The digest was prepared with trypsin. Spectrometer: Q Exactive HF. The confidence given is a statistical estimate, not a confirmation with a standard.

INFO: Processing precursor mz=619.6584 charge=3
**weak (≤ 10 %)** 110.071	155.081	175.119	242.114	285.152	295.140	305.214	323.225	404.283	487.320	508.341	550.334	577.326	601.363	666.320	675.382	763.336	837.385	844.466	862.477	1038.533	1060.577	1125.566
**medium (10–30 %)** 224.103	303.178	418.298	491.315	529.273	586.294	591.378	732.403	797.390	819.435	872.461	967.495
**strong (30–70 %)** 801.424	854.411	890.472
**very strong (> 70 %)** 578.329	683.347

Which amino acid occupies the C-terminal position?
The residue is arginine (R).

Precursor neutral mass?
The calculation (m/z − 1.00728) × 3 returns 1855.953 Da.

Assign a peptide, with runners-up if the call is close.
1. [TMTpro]-LC[Carbamidomethyl]PGSALGNPGPEQR - confident

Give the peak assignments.
y(1) = 175.119, y(2) = 303.178, y(4) = 529.273, y(5) = 586.294, y(6) = 683.347, y(7) = 797.390, y(8) = 854.411, y(9) = 967.495, y(10) = 1038.533, y(11) = 1125.566, b(1) = 418.298, b(2) = 578.329, b(3) = 675.382, b(4) = 732.403, b(5) = 819.435, b(6) = 890.472, b(8) = 1060.577, y(6)-NH3 = 666.320, y(8)-NH3 = 837.385, b(5)-H2O = 801.424, b(6)-H2O = 872.461, a(2) = 550.334, a(6) = 862.477, int(PG) = 155.081, int(PGS-H2O) = 224.103, int(PGS) = 242.114, whole tag = 305.214